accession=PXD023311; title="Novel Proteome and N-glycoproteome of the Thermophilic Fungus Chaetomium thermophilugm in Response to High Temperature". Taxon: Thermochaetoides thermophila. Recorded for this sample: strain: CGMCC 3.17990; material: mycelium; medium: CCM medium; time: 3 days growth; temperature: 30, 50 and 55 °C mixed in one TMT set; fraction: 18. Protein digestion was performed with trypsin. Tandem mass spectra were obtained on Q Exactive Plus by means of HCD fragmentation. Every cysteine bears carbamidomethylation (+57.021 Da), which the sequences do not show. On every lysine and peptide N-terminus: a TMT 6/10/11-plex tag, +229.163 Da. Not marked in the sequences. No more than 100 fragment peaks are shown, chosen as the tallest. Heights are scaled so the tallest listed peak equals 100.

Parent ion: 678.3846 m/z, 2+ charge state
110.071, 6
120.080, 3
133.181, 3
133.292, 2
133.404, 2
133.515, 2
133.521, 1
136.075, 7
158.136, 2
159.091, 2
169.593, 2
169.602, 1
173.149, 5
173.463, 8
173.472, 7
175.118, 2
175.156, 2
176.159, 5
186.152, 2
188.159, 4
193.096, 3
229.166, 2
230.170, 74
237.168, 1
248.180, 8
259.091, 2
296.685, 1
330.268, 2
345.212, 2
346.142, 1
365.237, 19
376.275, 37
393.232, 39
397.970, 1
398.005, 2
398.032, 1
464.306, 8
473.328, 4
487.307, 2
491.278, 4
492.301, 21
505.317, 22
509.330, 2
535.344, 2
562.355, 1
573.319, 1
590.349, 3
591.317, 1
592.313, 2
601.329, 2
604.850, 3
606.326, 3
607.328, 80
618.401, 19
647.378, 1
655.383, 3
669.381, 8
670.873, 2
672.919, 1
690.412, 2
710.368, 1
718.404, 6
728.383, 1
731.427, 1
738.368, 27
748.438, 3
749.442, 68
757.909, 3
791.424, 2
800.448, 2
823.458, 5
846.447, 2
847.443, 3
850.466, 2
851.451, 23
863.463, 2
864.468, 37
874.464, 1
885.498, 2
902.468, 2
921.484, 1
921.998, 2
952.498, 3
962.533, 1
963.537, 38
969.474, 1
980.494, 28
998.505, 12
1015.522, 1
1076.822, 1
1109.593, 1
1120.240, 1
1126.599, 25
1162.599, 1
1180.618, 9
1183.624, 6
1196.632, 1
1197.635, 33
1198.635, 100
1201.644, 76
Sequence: YVDMLEK (99%)
Modifications: only the fixed ones
Chemical formula: C56[13C]8H104N10[15N]2O17S
Matched intensity: 58%
Bonds covered: 6 of 6
Protein match: CTP synthase (CTHT_0000390, G0RXU2)
Taxon: Chaetomium thermophilum
Precursor neutral mass: 1354.755 Da
What each peak is: 376.28 -> y1, 505.32 -> y2, 618.40 -> y3, 749.44 -> y4, 864.47 -> y5, 963.54 -> y6, 393.23 -> b1, 492.30 -> b2, 607.33 -> b3, 738.37 -> b4, 851.45 -> b5, 980.49 -> b6, 487.31 -> y2-H2O, 731.43 -> y4-H2O, 847.44 -> y5-NH3, 365.24 -> a1, 464.31 -> a2, 710.37 -> a4, 823.46 -> a5, 952.50 -> a6, 669.38 -> precursor-H2O++, 346.14 -> int(VDM), 136.08 -> Imm-Y, 230.17 -> tag ion